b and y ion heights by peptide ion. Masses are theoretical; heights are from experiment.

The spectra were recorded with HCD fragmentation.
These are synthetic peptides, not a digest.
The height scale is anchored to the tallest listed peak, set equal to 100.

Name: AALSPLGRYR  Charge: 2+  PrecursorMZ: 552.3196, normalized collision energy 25
143.08|24[b2+]  175.12|74[y1+]  256.17|67[b3+]  338.18|22[y2+]  343.20|74[b4+]  381.22|100[y6++]  424.74|83[y7++]  440.25|6[b5+]  481.28|75[y8++]  516.80|38[y9++]
761.44|81[y6+]  766.46|11[b8+]  848.47|26[y7+]  929.52|33[b9+]  961.56|5[y8+]

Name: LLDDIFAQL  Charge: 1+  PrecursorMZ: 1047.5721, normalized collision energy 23
227.18|4[b2+]  260.16|18[y2+]  331.20|6[y3+]  342.20|8[b3+]  457.23|70[b4+]  478.27|49[y4+]  570.31|63[b5+]  591.35|7[y5+]  706.38|3[y6+]  717.38|76[b6+]
788.42|96[b7+]  821.40|5[y7+]  916.48|100[b8+]  934.49|3[y8+]

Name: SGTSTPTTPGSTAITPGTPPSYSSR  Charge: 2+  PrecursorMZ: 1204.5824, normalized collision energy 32
175.12|4[y1+]  246.11|9[b3+]  333.14|1[b4+]  349.18|7[y3+]  434.19|5[b5+]  512.25|4[y4+]  531.24|1[b6+]  599.28|3[y5+]  632.29|2[b7+]  696.33|9[y6+]
733.34|9[b8+]  793.38|97[y7+]  838.42|13[y17++]  887.41|1[b10+]  888.94|2[y18++]  894.43|5[y8+]  951.45|5[y9+]  974.44|1[b11+]  987.99|10[y20++]  1048.51|100[y10+]
1075.49|3[b12+]  1132.56|3[y23++]  1146.53|2[b13+]  1149.55|49[y11+]  1259.61|2[b14+]  1262.64|16[y12+]  1333.67|11[y13+]  1360.66|2[b15+]  1434.72|7[y14+]  1521.75|4[y15+]
1578.78|4[y16+]  1615.78|2[b18+]  1675.83|65[y17+]  1776.88|3[y18+]  1877.92|2[y19+]  1974.98|10[y20+]

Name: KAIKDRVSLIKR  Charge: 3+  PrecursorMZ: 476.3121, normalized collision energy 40
175.12|69[y1+]  200.14|4[b2+]  303.21|4[y2+]  416.30|3[y3+]  436.30|26[y7++]  493.81|8[y8++]  557.86|31[y9++]  614.40|48[y10++]  616.41|6[y5+]  649.92|100[y11++]
715.48|6[y6+]  1124.71|6[b10+]

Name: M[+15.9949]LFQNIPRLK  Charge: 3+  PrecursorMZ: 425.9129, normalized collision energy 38
147.11|3[y1+]  257.18|3[y4++]  260.20|3[y2+]  261.13|11[b2+]  313.72|1[y5++]  408.20|9[b3+]  416.30|4[y3+]  434.77|1[y7++]  513.35|100[y4+]  536.25|2[b4+]
626.43|7[y5+]  650.30|1[b5+]  740.48|16[y6+]  868.54|4[y7+]  1015.60|1[y8+]

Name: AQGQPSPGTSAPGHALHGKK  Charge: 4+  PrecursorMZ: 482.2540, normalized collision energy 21
200.10|10[b2+]  257.12|1[b3+]  315.52|2[y9+++]  385.18|14[b4+]  401.89|2[y12+++]  453.25|53[y14+++]  472.77|11[y9++]  508.29|3[y10++]  514.61|10[y16+++]  551.81|6[y11++]
569.27|10[b6+]  602.33|4[y12++]  630.84|9[y13++]  679.37|100[y14++]  771.41|7[y16++]

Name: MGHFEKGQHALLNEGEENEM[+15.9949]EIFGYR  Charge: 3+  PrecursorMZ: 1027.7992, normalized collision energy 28
175.12|19[y1+]  326.13|50[b3+]  395.20|32[y3+]  473.20|20[b4+]  542.27|65[y4+]  562.26|75[b10++]  602.24|28[b5+]  618.80|100[b11++]  655.36|13[y5+]  675.34|79[b12++]
730.33|11[b6+]  732.36|59[b13++]  784.40|16[y6+]  796.89|56[b14++]  825.40|28[b15++]  889.92|37[b16++]  915.41|12[b8+]  931.43|29[y7+]  954.44|38[b17++]  1052.47|26[b9+]
1060.48|17[y8+]  1083.99|18[y18++]  1123.51|13[b10+]  1174.52|25[y9+]  1176.53|20[y20++]  1236.59|14[b11+]  1270.56|15[b22++]  1303.56|28[y10+]  1349.68|13[b12+]  1378.63|15[y23++]
1489.63|34[y12+]  1618.67|16[y13+]  1732.71|23[y14+]

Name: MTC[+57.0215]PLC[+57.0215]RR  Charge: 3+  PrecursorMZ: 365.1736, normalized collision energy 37
175.12|100[y1+]  233.10|3[b2+]  246.13|7[y3++]  302.67|11[y4++]  331.22|2[y2+]  351.20|96[y5++]  431.21|50[y6++]  481.74|28[y7++]  491.25|7[y3+]  604.33|3[y4+]
701.39|14[y5+]

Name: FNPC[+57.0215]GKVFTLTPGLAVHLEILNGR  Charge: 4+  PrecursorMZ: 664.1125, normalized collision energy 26
262.12|27[b2+]  463.61|30[y13+++]  476.27|5[y8++]  497.29|5[y14+++]  633.32|3[b11++]  646.38|6[y12++]  694.90|100[y13++]  701.39|5[y6+]  745.43|23[y14++]  765.76|4[y21+++]
798.11|73[y22+++]  801.97|4[y15++]  814.48|4[y7+]  926.03|4[y17++]  951.54|11[y8+]

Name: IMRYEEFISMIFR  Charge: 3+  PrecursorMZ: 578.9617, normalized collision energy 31
175.12|10[y1+]  201.12|3[b3++]  322.19|6[y2+]  401.23|3[b3+]  411.69|4[b6++]  435.27|21[y3+]  485.23|5[b7++]  566.31|20[y4+]  653.34|100[y5+]  693.34|5[b5+]
745.88|3[y11++]  766.43|21[y6+]  811.40|4[y12++]  822.38|33[b6+]  913.50|4[y7+]  969.45|48[b7+]  1082.53|5[b8+]

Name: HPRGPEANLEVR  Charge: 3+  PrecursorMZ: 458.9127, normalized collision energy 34
175.12|13[y1+]  196.11|1[b3++]  224.62|1[b4++]  235.12|3[b2+]  273.15|1[b5++]  274.19|27[y2+]  337.67|5[b6++]  373.19|5[b7++]  403.23|8[y3+]  430.21|9[b8++]
464.25|2[y8++]  486.75|3[b9++]  516.31|6[y4+]  551.28|3[b10++]  570.81|3[y10++]  619.34|100[y11++]  630.36|5[y5+]  674.34|3[b6+]  701.39|6[y6+]  745.37|2[b7+]
859.42|3[b8+]  984.51|5[y9+]

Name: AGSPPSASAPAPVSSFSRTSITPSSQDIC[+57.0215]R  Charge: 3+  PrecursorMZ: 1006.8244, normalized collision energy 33
129.07|1[b2+]  175.12|10[y1+]  216.10|5[b3+]  313.15|6[b4+]  410.20|3[b5+]  448.23|25[y3+]  481.72|2[y8++]  497.24|3[b6+]  532.25|3[y9++]  563.26|2[y4+]
568.27|11[b7+]  655.30|4[b8+]  726.34|8[b9+]  804.39|2[y14++]  877.93|2[y15++]  878.44|2[b19++]  894.43|2[b11+]  921.95|5[b20++]  962.44|9[y8+]  964.96|4[y17++]
1063.02|19[y19++]  1098.54|5[y20++]  1147.07|100[y21++]  1182.58|25[y22++]  1226.10|44[y23++]  1261.62|19[y24++]  1263.60|2[y11+]  1305.13|19[y25++]  1353.66|46[y26++]  1364.65|3[y12+]

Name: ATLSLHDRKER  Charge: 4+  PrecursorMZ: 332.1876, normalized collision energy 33
173.09|5[b2+]  175.12|47[y1+]  280.82|6[y6+++]  286.18|2[b3+]  294.68|17[y4++]  304.16|4[y2+]  347.52|3[y8+++]  352.20|10[y5++]  420.73|31[y6++]  432.26|11[y3+]
477.27|15[y7++]  520.78|100[y8++]  577.33|10[y9++]  588.36|5[y4+]